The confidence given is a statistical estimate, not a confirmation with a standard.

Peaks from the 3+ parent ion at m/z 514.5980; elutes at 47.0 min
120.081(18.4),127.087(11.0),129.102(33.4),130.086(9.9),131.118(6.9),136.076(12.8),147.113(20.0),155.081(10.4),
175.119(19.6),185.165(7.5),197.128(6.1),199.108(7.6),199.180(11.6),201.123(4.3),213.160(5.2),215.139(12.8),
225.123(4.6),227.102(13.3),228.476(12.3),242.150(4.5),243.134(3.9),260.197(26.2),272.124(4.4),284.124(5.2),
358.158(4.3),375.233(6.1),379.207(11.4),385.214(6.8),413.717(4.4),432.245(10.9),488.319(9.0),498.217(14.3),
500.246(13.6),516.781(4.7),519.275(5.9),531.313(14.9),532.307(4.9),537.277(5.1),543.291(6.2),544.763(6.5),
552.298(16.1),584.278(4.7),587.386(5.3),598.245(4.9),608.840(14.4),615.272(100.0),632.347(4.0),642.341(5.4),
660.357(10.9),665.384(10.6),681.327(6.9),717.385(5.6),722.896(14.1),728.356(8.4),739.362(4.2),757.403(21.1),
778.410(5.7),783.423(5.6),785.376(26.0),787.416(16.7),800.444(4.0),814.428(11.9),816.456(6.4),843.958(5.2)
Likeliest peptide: REVDDLGPEVGDIK
Assignment confidence: 99%
Modified residues: none
Theoretical neutral mass: 1540.7733 Da
Error: -0.7 ppm
Matched intensity: 57%
Cleavages seen: 11 of 13
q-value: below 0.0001
Protein match: ATP-dependent RNA helicase DHX15 (DHX15, O43143)
Position in protein: 371-384
Peak assignments: 127.087 = int GP-CO | 129.102 = y1-H2O | 130.086 = y1-NH3 | 147.113 = y1 | 155.081 = int GP | 199.108 = int PE-CO | 227.102 = int PE | 260.197 = y2 | 272.124 = int VGD | 284.124 = int GPE | 379.207 = y7^2+ | 385.214 = b3 | 432.245 = y4 | 498.217 = int PEVGD | 500.246 = b4 | 531.313 = y5 | 584.278 = b11^2+ | 598.245 = b5-NH3 | 615.272 = b5 | 642.341 = y6-H2O | 660.357 = y6 | 728.356 = b6 | 757.403 = y7 | 785.376 = b7 | 814.428 = y8

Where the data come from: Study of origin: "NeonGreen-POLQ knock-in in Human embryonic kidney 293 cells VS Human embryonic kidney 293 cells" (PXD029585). Organism(s): Homo sapiens. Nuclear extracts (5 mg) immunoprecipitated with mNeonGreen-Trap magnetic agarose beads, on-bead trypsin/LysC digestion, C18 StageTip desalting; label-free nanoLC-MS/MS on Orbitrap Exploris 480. Digest: trypsin. Data were collected with HCD fragmentation on Orbitrap Exploris 480.